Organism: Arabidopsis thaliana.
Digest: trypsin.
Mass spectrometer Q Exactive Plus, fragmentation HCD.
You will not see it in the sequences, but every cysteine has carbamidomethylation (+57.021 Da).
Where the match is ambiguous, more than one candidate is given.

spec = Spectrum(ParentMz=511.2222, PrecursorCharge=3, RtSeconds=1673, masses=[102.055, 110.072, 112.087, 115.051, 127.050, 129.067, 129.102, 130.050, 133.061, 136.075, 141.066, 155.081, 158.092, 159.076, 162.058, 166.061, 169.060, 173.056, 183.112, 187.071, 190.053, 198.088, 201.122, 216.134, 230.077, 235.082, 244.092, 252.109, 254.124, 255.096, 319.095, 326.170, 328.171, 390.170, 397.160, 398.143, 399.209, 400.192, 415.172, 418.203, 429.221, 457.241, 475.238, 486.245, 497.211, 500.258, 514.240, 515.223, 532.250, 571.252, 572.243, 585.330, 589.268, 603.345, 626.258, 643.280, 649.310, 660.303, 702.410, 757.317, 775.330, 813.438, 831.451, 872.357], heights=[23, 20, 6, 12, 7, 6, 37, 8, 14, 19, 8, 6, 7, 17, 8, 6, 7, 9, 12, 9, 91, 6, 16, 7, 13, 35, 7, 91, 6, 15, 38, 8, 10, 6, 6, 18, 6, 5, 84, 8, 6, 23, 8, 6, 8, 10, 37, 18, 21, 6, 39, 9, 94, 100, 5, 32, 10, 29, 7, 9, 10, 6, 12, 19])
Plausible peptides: {"NHYVEGGDAGNREN": "secure"}
Error: +0.0 ppm | Share of listed intensity explained: 61% | Bond coverage: 10 of 13 | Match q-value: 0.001 | Specificity: one end was not made by the enzyme | Order taken from the database: N1-H2, R12-E13
Interpreted peaks: 102.06 (imm(E)) | 110.07 (imm(H)) | 112.09 (imm(R-NH3)) | 115.05 (y1-H2O) | 129.07 (int AG) | 133.06 (y1) | 136.08 (imm(Y)) | 159.08 (int EG-CO) | 169.06 (int EG-H2O) | 173.06 (int GD) | 187.07 (int EG) | 230.08 (int GGD) | 235.08 (b2-NH3) | 244.09 (y2-H2O) | 252.11 (b2) | 328.17 (int GNR) | 397.16 (b3-H2O) | 398.14 (b3-NH3) | 399.21 (int AGNR) | 400.19 (y3-H2O) | 415.17 (b3) | 418.20 (y3) | 486.25 (a4) | 497.21 (b4-NH3) | 514.24 (b4) | 515.22 (y4-NH3) | 532.25 (y4) | 571.25 (y5-H2O) | 572.24 (y5-NH3) | 589.27 (y5) | 626.26 (b5-NH3) | 643.28 (b5) | 660.30 (y6) | 757.32 (b7) | 775.33 (y7) | 872.36 (b8)